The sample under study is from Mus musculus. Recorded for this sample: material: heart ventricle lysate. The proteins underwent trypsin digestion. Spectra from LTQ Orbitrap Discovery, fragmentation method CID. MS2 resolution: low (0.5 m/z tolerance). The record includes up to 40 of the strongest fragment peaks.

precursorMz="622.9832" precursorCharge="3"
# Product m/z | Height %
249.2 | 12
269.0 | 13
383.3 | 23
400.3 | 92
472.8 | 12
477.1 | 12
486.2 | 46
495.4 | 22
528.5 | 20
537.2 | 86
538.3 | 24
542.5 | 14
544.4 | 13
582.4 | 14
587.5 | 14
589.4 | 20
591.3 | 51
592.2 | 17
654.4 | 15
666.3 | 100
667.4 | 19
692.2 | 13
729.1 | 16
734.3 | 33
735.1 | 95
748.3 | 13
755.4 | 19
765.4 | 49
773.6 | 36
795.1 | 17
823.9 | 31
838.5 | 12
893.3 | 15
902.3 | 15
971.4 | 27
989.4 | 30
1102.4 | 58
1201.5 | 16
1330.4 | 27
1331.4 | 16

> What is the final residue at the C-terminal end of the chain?
Arginine [R].

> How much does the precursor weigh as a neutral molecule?
Neutral mass: 1865.928 Da; formula: (m/z − 1.00728) × 3.

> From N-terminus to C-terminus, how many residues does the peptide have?
Residue count: 15.

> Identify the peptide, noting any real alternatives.
(+57.02)-YTGRGYFSLVEHPQR
Certainty: 85%
Alternative assignments: anything else (prob. 15%)

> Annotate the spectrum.
269.0	y4++
383.3	y6++ or y3-NH3
400.3	y3
486.2	b8-H2O++
495.4	b8++
537.2	y4
538.3	y4 isotope
666.3	y5
667.4	y5 isotope
734.3	b12++
748.3	y6-NH3
755.4	b6
765.4	y6
773.6	y13++
823.9	y14++
902.3	b7
971.4	b8-H2O
989.4	b8
1102.4	b9
1201.5	b10
1330.4	b11
1331.4	b11 isotope

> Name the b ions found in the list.
b6, b7, b8, b9, b10, b11 and b12.